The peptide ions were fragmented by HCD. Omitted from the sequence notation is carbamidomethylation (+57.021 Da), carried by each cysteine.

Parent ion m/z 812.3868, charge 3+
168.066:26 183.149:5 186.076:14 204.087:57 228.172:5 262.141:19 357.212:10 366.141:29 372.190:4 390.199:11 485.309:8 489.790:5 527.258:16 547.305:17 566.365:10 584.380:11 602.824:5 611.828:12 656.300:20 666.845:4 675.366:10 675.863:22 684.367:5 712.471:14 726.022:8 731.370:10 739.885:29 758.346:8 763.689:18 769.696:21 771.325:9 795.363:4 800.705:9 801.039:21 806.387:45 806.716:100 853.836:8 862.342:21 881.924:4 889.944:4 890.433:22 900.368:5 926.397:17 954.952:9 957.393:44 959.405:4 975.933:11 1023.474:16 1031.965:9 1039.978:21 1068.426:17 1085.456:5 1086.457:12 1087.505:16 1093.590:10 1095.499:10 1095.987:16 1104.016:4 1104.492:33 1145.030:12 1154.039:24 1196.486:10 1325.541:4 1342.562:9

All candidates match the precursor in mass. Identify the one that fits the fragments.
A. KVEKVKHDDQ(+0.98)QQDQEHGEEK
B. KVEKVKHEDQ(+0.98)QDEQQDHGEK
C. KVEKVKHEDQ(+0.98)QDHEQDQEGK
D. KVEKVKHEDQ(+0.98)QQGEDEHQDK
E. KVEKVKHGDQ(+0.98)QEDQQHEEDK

KVEKVKHEDQ(+0.98)QQGEDEHQDK, listed as D. Count of matched b and y ions: 12 for A, 19 for B, 19 for C, 31 for D and 15 for E.

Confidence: highly likely, 90%
Alternative assignments: KVEKVKHEDQQ(+0.98)QGEDEHQDK [less likely, 5%]
Assignments for the leading candidate: 262.141 [y2 +DK], 390.199 [y3 +Q], 527.258 [y4 +H], 656.300 [y5 +E], 771.325 [y6 +D], 900.368 [y7 +E], 957.393 [y8 +G], 1085.456 [y9 +Q], 1342.562 [y11 +Q(+0.98)Q], 862.342 [y14^2 +HED], 926.397 [y15^2 +K], 975.933 [y16^2 +V], 1039.978 [y17^2 +K], 1104.492 [y18^2 +E], 1154.039 [y19^2 +V], 228.172 [b2 +KV], 357.212 [b3 +E], 485.309 [b4 +K], 584.380 [b5 +V], 712.471 [b6 +K], 489.790 [b8^2 +HE], 1093.590 [b9 +D], 547.305 [b9^2], 611.828 [b10^2 +Q(+0.98)], 675.863 [b11^2 +Q], 739.885 [b12^2 +Q], 890.433 [b15^2 +GED], 954.952 [b16^2 +E], 1023.474 [b17^2 +H], 1087.505 [b18^2 +Q], 1145.030 [b19^2 +D], 372.190 [y3-H2O], 1068.426 [y9-NH3], 1196.486 [y10-NH3], 1325.541 [y11-NH3], 853.836 [y14-NH3^2], 1095.499 [y18-H2O^2], 1095.987 [y18-NH3^2], 566.365 [b5-H2O], 602.824 [b10-H2O^2], 666.845 [b11-H2O^2], 731.370 [b12-NH3^2], 881.924 [b15-NH3^2], 806.387 [p-H2O^3], 806.716 [p-NH3^3]